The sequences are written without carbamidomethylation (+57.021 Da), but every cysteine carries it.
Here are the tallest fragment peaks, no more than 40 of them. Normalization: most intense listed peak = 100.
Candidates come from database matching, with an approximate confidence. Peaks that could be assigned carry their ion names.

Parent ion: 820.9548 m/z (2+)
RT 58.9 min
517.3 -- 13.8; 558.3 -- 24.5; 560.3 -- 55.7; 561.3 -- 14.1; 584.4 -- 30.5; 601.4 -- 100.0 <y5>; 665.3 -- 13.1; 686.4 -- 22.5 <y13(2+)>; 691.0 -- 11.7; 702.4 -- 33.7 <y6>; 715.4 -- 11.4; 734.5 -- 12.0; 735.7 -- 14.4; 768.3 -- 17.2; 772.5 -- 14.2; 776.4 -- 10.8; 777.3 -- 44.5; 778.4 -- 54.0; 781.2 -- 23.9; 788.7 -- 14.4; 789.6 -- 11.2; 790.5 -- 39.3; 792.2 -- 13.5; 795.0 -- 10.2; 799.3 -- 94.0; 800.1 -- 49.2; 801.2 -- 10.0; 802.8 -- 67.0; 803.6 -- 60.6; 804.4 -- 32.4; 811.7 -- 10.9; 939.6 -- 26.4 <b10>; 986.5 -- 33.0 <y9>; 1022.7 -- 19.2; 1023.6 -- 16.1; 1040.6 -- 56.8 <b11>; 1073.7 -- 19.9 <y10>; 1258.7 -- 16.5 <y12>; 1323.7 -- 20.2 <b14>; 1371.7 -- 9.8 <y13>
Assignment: VAVIGQSGNLTPADK[Carbamyl]K (prob. 70%); or VAVIGQSGNLTPADKK[Carbamyl] (prob. 20%)
Protein: Pyrimidine-nucleoside phosphorylase (pdp, P39142)
Species: Bacillus subtilis
Observed mass: 1639.895 Da

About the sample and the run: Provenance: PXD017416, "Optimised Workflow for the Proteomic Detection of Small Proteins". The sample was sourced from Bacillus subtilis subsp. subtilis str. 168. Sample details: strain: 168 trp+; material: cells; extract: Lys-C digest; method: LTQ Orbitrap Elite, CID. MS/MS fragmentation: CID. Low-resolution MS/MS; allow 0.5 m/z on fragment masses.